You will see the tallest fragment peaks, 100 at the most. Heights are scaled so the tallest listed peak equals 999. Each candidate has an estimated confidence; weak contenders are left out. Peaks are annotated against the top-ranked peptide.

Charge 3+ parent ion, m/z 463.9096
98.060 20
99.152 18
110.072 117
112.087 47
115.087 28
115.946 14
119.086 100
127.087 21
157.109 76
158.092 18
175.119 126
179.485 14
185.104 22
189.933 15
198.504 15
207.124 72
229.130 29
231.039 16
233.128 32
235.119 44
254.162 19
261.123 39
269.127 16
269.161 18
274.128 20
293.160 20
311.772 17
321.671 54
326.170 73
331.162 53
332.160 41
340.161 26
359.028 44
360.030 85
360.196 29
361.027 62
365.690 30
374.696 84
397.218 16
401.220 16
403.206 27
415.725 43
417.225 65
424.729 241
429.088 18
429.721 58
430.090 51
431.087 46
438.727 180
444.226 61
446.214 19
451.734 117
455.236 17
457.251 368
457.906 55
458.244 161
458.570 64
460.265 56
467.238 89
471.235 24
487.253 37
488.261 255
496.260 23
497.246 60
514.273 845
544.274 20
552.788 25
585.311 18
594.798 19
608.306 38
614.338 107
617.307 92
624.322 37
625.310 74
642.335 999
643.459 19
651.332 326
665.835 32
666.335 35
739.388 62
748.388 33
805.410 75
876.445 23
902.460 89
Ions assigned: 175.119 (y1+) | 360.196 (y3+) | 457.251 (y4+) | 229.130 (y4++) | 514.273 (y5+) | 651.332 (y6+) | 326.170 (y6++) | 748.388 (y7+) | 374.696 (y7++) | 805.410 (y8+) | 403.206 (y8++) | 902.460 (y9+) | 451.734 (y9++) | 487.253 (y10++) | 617.307 (y12++) | 254.162 (b2+) | 417.225 (b3+) | 488.261 (b4+) | 585.311 (b5+) | 293.160 (b5++) | 642.335 (b6+) | 321.671 (b6++) | 739.388 (b7+) | 876.445 (b8+) | 438.727 (b8++) | 467.238 (b9++) | 544.274 (b11++) | 608.306 (b12++) | 157.109 (y1-H2O+) | 158.092 (y1-NH3+) | 497.246 (y5-NH3+) | 471.235 (b4-NH3+) | 624.322 (b6-H2O+) | 625.310 (b6-NH3+) | 429.721 (b8-H2O++) | 460.265 (a4+) | 614.338 (a6+) | 457.906 (precursor-H2O+++) | 207.124 (int PH-CO) | 233.128 (int PY-CO) | 235.119 (int PH) | 261.123 (int PY) | 332.160 (int PYA) | 340.161 (int GPGQ) | 446.214 (int PGPHG) | 110.072 (immonium H) | 112.087 (immonium R-NH3)
Candidates:
1) RPYAPGPHGPGQR [99%]
Monoisotopic mass: 1388.7062 Da | Mass error: +0.6 ppm | Matched intensity: 77% | Bond coverage: 12 of 12 | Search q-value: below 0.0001 | Source protein: Small ribosomal subunit protein uS4 (rpsD, A0ABM5LZZ5) | Observed mass: 1388.707 Da

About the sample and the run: The sample was obtained from Bacillus atrophaeus ATCC 9372. Recorded for this sample: strain: ATCC 9372; material: spores; extract: SDS-PAGE single band, trypsin digest. The sample was digested using trypsin. Which instrument? Q Exactive HF.